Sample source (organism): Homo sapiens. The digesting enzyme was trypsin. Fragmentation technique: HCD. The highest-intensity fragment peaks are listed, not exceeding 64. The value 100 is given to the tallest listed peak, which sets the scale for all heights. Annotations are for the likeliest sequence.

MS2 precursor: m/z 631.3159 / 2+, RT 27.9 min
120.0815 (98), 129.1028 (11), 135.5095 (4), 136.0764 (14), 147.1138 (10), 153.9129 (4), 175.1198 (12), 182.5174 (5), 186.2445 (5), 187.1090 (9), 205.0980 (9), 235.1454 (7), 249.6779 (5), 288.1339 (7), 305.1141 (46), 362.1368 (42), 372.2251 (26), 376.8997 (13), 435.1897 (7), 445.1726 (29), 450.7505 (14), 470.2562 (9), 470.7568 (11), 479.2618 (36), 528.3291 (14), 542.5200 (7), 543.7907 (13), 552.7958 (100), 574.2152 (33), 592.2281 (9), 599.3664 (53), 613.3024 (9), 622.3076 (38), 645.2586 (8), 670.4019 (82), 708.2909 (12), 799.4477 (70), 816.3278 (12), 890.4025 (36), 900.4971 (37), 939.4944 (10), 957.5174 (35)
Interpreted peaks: 120.0815 -> immonium F; 129.1028 -> y(1)-H2O; 147.1138 -> y(1); 205.0980 -> int. FG; 305.1141 -> b(2); 362.1368 -> b(3); 372.2251 -> y(3); 435.1897 -> int. FGTE; 445.1726 -> b(4)-H2O; 450.7505 -> y(8)++; 470.2562 -> y(9)-H2O++; 479.2618 -> y(9)++; 528.3291 -> y(4); 543.7907 -> y(10)-H2O++; 552.7958 -> y(10)++; 574.2152 -> b(5)-H2O; 592.2281 -> b(5); 599.3664 -> y(5); 622.3076 -> parent-H2O++; 645.2586 -> b(6)-H2O; 670.4019 -> y(6); 799.4477 -> y(7); 890.4025 -> b(8); 900.4971 -> y(8); 957.5174 -> y(9)
Call: [Acetyl]-DFGTEAARPQK
Probability: 0.99
PTMs: acetylation on the N-terminus; Molecular formula: C54H84N16O19; Mass error: +5.8 ppm; Share of listed intensity explained: 86%; Bond coverage: 9 of 10; Precursor neutral mass: 1260.617 Da